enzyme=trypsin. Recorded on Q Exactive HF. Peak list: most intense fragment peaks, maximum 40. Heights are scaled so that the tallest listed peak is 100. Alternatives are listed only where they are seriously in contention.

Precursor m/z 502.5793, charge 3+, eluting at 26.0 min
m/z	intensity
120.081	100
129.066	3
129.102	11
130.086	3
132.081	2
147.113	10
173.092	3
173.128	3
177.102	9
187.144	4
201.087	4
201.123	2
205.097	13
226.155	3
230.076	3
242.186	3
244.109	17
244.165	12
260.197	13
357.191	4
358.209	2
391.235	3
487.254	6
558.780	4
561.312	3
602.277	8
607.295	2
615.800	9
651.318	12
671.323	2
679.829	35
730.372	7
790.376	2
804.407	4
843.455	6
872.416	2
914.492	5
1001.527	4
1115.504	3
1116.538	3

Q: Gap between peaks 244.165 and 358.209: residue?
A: With a residue mass of 114.043, asparagine (N) matches the gap of 114.044.

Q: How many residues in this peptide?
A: Length: 14 residues.

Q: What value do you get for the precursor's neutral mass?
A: It comes to 1504.716 Da, via (m/z − 1.00728) × 3.

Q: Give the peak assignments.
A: 147.113 (y1), 244.165 (y2), 358.209 (y3), 487.254 (y4), 602.277 (y5), 730.372 (y6), 843.455 (y7), 914.492 (y8), 1001.527 (y9), 558.780 (y10^2+), 615.800 (y11^2+), 651.318 (y12^2+), 679.829 (y13^2+), 205.097 (b2), 129.102 (y1-H2O), 130.086 (y1-NH3), 226.155 (y2-H2O), 671.323 (y13-NH3^2+), 177.102 (a2), 129.066 (GA internal), 230.076 (ND internal), 242.186 (LK internal), 120.081 (immonium F)

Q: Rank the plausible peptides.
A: FGANDSALKDENPK
Match confidence: 99%

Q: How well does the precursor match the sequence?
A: That is an error of +0.2 ppm, since the calculated m/z is 502.5792.